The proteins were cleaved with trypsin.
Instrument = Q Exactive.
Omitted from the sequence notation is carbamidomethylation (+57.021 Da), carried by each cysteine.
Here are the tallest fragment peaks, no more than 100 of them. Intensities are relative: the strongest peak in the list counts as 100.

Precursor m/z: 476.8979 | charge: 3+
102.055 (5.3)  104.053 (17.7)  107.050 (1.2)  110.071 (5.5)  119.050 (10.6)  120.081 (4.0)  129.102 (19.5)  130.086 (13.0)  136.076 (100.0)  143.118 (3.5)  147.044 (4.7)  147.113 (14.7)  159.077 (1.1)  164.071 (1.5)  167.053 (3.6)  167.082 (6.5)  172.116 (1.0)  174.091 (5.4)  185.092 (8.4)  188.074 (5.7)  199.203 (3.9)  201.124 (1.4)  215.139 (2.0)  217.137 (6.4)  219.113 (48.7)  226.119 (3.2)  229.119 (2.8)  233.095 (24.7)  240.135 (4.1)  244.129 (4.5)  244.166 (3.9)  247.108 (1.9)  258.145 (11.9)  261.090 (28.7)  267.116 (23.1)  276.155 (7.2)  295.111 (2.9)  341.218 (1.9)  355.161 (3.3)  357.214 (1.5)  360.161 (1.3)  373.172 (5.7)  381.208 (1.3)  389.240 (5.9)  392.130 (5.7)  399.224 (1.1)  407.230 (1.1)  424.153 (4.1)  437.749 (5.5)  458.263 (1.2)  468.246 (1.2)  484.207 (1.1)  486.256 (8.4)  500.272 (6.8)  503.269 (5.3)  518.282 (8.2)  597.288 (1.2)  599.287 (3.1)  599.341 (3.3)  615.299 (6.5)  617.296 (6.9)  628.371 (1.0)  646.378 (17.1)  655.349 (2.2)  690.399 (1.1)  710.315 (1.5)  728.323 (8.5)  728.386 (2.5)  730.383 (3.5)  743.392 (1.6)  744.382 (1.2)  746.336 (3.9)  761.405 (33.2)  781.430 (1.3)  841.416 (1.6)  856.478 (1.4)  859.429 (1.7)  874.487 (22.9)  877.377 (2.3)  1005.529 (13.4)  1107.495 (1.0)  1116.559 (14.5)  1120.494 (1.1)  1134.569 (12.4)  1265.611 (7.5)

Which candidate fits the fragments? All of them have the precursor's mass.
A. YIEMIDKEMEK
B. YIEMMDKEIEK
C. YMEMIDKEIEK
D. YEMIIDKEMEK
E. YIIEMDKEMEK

Chosen: C (YMEMIDKEIEK). For the b and y ions, the match counts are 3 for A, 8 for B, 15 for C, 6 for D and 3 for E.

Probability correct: 99%
Matched peaks: 102.06 (immonium E), 104.05 (immonium M), 129.10 (y1-H2O), 130.09 (y1-NH3), 136.08 (immonium Y), 147.11 (y1), 201.12 (internal-ID-CO), 229.12 (internal-ID), 233.10 (internal-ME-CO), 244.13 (internal-DK), 258.15 (y2-H2O), 261.09 (internal-ME), 267.12 (a2), 276.16 (y2), 295.11 (b2), 355.16 (internal-DKE-H2O), 357.21 (internal-IDK), 360.16 (internal-MID), 373.17 (internal-DKE), 381.21 (y6 2+), 389.24 (y3), 392.13 (internal-MEM), 424.15 (b3), 437.75 (y7 2+), 486.26 (internal-IDKE), 500.27 (y4-H2O), 503.27 (y8 2+), 518.28 (y4), 628.37 (y5-H2O), 646.38 (y5), 743.39 (y6-H2O), 744.38 (y6-NH3), 761.41 (y6), 856.48 (y7-H2O), 874.49 (y7), 1005.53 (y8), 1116.56 (y9-H2O), 1134.57 (y9), 1265.61 (y10)